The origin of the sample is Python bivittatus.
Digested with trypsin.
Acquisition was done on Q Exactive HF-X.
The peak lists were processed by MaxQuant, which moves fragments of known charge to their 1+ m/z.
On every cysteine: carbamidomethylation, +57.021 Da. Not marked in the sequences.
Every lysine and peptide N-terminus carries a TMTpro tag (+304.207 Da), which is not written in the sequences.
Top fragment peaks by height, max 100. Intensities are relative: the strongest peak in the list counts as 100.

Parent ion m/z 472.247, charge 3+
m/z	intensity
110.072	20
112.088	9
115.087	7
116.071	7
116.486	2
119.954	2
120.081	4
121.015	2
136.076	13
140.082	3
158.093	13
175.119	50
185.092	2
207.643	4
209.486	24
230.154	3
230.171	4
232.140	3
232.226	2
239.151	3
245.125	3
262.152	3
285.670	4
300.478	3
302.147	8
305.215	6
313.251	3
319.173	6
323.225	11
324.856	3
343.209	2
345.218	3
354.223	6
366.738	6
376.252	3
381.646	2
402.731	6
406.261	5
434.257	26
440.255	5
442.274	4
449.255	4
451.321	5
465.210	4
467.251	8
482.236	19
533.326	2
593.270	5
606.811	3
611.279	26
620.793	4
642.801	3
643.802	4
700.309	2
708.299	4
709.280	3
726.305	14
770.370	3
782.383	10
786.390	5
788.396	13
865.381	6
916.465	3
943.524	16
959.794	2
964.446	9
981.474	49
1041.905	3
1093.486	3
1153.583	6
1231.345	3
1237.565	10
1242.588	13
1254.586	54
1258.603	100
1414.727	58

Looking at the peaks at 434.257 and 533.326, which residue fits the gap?
Observed 99.069, residue mass 99.068, matched to valine (V).

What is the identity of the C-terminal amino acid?
Residue: arginine (R).

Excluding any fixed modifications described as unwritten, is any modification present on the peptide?
Yes, this peptide carries deamidation on N4.

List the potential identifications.
EVRN[+0.9840]EYGSR, probability 99%

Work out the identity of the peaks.
  112.09 immonium R-NH3
  136.08 immonium Y
  158.09 y1-NH3+
  175.12 y1+
  245.13 y2-NH3+
  262.15 y2+
  302.15 y3-NH3+
  305.22 whole tag
  319.17 y3+
  345.22 b3++
  402.73 b4++
  406.26 a1+
  434.26 b1+
  465.21 y4-NH3+
  467.25 b5++
  482.24 y4+
  533.33 b2+
  593.27 y5-H2O+
  611.28 y5+
  708.30 y6-H2O+
  709.28 y6-NH3+
  726.31 y6+
  865.38 y7-NH3+
  916.47 b5-NH3+
  964.45 y8-NH3+
  981.47 y8+
  1153.58 b7+
  1414.73 precursor+